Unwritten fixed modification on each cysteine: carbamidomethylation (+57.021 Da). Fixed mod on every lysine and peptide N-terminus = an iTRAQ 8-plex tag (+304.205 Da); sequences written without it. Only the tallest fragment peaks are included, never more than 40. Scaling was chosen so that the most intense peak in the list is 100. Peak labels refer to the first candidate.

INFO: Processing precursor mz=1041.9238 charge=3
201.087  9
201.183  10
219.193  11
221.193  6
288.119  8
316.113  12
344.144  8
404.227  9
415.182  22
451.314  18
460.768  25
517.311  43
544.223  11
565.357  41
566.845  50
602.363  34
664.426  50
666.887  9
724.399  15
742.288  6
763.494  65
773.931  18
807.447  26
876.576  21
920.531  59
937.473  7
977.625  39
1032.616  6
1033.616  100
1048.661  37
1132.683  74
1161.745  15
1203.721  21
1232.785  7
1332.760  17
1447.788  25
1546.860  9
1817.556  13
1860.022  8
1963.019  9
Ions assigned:
y1+ +K 451.31
y2+ +N 565.36
y3+ +V 664.43
y4+ +V 763.49
y5+ +L 876.58
y6+ +T 977.63
y7+ +A 1048.66
y8+ +L 1161.75
y9+ +A 1232.79
b5+ 807.45
b6+ +L 920.53
b7+ +I 1033.62
b8+ +V 1132.68
b9+ +A 1203.72
b10+ +E 1332.76
b11+ +D 1447.79
b12+ +V 1546.86
b16+ 1963.02
internal-AE 201.09
internal-SEA 288.12
internal-AED 316.11
internal-EDV 344.14
internal-VAED 415.18
Peptide call: SQSSLLIVAEDVESEALATLVVNK [high, 99%]
Modifications: only the fixed ones
Chemical formula: C123[13C]14H235N33[15N]2O46
Error: -1.3 ppm
Explained intensity: 71%
Backbone bonds with an ion: 17 of 23
Neutral mass: 3122.750 Da
Residues the ladder does not order: S1-L5, E13-E15

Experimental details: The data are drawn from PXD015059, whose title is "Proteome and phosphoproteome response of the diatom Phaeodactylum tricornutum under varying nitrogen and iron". The sample originates from Phaeodactylum tricornutum. Sample details: material: cells; fraction: fraction 4. Measurements were performed with LTQ Orbitrap Velos as the instrument.